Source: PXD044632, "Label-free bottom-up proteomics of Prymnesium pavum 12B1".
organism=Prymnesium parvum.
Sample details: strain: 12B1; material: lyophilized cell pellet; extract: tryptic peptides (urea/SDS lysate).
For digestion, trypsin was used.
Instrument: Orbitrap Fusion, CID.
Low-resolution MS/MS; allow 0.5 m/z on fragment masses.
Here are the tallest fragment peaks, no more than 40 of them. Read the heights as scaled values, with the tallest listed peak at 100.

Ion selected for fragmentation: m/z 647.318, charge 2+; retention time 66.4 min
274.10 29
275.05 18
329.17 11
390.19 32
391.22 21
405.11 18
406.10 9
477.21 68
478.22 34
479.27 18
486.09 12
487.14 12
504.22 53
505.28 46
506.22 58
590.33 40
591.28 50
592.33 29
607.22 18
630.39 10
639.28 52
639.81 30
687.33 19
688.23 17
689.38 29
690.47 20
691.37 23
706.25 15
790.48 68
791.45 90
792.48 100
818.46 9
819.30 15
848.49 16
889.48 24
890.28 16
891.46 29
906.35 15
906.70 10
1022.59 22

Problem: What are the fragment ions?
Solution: y4 at 390.19; y5 +S at 477.21; y6 +I at 590.33; y7 +V at 689.38; y8 +T at 790.48; y9 +V at 889.48; b3 +TGD at 274.10; b4 +M at 405.11; b5 +V at 504.22; precursor-NH3 2+ at 639.28; y9 M+1 at 890.28

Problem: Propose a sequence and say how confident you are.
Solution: TGDMVTVISGADK
Match probability: 99%
Could also be: none in contention

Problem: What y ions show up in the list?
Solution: y4, y5, y6, y7, y8 and y9.

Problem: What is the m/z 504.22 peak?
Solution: m/z 504.22 is identified as b5, representing the first 5 residues (TGDMV), charge 1+.

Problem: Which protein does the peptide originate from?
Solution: KOW domain-containing protein (AB1Y20_008694, A0AB34IRV6), residues 40 to 52.